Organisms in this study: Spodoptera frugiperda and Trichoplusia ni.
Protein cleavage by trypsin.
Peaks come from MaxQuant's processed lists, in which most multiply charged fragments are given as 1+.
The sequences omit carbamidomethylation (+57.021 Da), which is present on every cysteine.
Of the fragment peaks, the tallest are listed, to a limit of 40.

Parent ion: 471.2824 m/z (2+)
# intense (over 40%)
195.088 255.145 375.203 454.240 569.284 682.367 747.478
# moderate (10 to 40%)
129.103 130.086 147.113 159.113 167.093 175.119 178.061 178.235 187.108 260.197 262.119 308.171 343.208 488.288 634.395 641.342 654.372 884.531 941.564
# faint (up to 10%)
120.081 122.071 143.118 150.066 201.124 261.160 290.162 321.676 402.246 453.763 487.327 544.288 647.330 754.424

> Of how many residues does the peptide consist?
It has 8 residues.

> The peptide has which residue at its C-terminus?
K, lysine.

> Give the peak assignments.
mz,ion
147.113,y1 +K
260.197,y2 +L
487.327,y4 +NI
634.395,y5 +F
747.478,y6 +I
884.531,y7 +H
195.088,b2 +GH
308.171,b3 +I
569.284,b5 +FN
682.367,b6 +I
129.103,y1-H2O
130.086,y1-NH3
290.162,b3-H2O
167.093,a2
654.372,a6
941.564,parent
261.160,int. IF
262.119,int. FN
375.203,int. IFN
488.288,int. IFNI
120.081,F immonium

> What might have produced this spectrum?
{"GHIFNILK": "99%"}

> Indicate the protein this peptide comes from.
Malic enzyme (SFRICE_002061, A0A2H1V9X6, Spodoptera frugiperda), residues 172 to 179 (other genes whose proteins hold it: 2).

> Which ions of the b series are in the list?
b2, b3, b5 and b6.

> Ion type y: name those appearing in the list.
y1, y2, y4, y5, y6 and y7.